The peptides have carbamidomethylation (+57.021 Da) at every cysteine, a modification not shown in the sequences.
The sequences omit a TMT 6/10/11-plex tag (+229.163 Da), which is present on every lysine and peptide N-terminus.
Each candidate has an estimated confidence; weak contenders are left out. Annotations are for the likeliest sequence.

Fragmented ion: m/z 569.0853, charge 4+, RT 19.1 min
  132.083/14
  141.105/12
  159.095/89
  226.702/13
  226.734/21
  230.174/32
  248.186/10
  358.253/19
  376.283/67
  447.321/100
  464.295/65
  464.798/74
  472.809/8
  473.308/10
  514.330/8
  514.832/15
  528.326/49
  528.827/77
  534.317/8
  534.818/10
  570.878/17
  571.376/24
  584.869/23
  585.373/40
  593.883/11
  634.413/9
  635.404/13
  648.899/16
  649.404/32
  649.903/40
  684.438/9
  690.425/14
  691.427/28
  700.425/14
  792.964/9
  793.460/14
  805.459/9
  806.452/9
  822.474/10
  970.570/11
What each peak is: 376.283 y1, 447.321 y2, 690.425 y4, 805.459 y5, 358.253 b2++, 464.295 b4++, 528.326 b5++, 584.869 b6++, 648.899 b7++, 159.095 immonium W, 230.174 whole tag, 464.798 b4++ M+1, 806.452 y5 M+1
Hits:
- KQPDQLQTADGWAK 99%
Modified residues: only the fixed ones; Monoisotopic mass: 2272.2784 Da; Precursor error: +14.8 ppm; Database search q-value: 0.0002; Neutral mass: 2272.312 Da

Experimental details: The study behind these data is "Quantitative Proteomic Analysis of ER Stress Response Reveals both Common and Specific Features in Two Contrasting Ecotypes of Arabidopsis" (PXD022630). Sample species: Arabidopsis thaliana. Sample conditions: material: whole seedlings. Enzymatic digestion was performed using trypsin. The fragmentation method was HCD, and the measurements were made on Q Exactive.